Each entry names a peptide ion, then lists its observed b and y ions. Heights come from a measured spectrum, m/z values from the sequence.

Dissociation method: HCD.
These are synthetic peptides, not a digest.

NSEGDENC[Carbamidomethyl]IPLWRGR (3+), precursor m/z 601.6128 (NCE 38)
175.119 26 <y1>; 202.082 30 <b2>; 232.140 19 <y2>
331.125 4 <b3>; 392.732 96 <y6 2+>; 449.275 14 <y7 2+>
529.290 29 <y8 2+>; 574.321 7 <y4>; 586.311 61 <y9 2+>
650.833 97 <y10 2+>; 687.405 3 <y5>; 708.346 19 <y11 2+>
736.857 100 <y12 2+>; 784.458 51 <y6>; 801.378 33 <y13 2+>
844.894 19 <y14 2+>; 897.542 3 <y7>

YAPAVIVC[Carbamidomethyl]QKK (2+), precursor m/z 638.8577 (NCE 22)
147.113 1 <y1>; 235.108 4 <b2>; 403.198 2 <b4>
502.266 3 <b5>; 521.807 100 <y9 2+>; 557.326 4 <y10 2+>
563.297 2 <y4>; 615.350 2 <b6>; 662.365 4 <y5>
775.449 8 <y6>; 874.518 3 <y7>; 945.555 2 <y8>
1042.608 7 <y9>

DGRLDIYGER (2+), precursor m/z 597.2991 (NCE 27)
175.119 12 <y1>; 329.157 3 <b3>; 361.183 2 <y3>
442.241 2 <b4>; 524.246 4 <y4>; 539.786 100 <y9 2+>
557.268 17 <b5>; 637.330 17 <y5>; 670.352 3 <b6>
752.357 5 <y6>; 833.415 4 <b7>; 865.441 6 <y7>
890.437 2 <b8>; 1019.479 9 <b9>

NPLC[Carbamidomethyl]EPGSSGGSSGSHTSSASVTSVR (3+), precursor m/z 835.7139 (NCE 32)
175.119 5 <y1>; 212.103 13 <b2>; 325.187 22 <b3>
361.219 3 <y3>; 462.267 6 <y4>; 485.218 7 <b4>
561.336 2 <y5>; 566.291 3 <y11 2+>; 614.260 8 <b5>
648.367 6 <y6>; 681.834 2 <y14 2+>; 719.405 4 <y7>
725.350 2 <y15 2+>; 753.861 2 <y16 2+>; 782.372 7 <y17 2+>
806.437 6 <y8>; 825.888 8 <y18 2+>; 869.404 6 <y19 2+>
893.469 13 <y9>; 897.914 9 <y20 2+>; 946.441 100 <y21 2+>
994.516 14 <y10>; 999.420 2 <b10>; 1010.962 7 <y22 2+>
1072.961 1 <b23 2+>; 1090.977 12 <y23 2+>; 1131.575 5 <y11>
1147.519 3 <y24 2+>; 1218.607 2 <y12>; 1275.629 3 <y13>
1362.661 3 <y14>; 1449.693 1 <y15>; 1563.736 1 <y17>

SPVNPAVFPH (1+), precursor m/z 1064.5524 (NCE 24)
156.077 6 <y1>; 253.130 13 <y2>; 398.203 8 <b4>
400.198 21 <y3>; 495.256 2 <b5>; 499.266 6 <y4>
566.293 10 <b6>; 665.362 63 <b7>; 667.356 27 <y6>
781.399 12 <y7>; 812.430 100 <b8>; 880.468 6 <y8>
909.483 6 <b9>; 977.520 1 <y9>

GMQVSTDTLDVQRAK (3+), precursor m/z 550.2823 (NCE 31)
147.113 5 <y1>; 189.069 19 <b2>; 218.150 2 <y2>
301.193 4 <y5 2+>; 317.128 24 <b3>; 358.706 3 <y6 2+>
374.251 8 <y3>; 415.248 7 <y7 2+>; 416.196 2 <b4>
465.772 21 <y8 2+>; 502.310 19 <y4>; 523.285 22 <y9 2+>
573.809 30 <y10 2+>; 601.378 28 <y5>; 617.325 100 <y11 2+>
666.859 68 <y12 2+>; 716.405 51 <y6>; 730.889 20 <y13 2+>
829.489 20 <y7>; 930.537 20 <y8>; 1045.564 12 <y9>
1146.611 8 <y10>; 1233.643 18 <y11>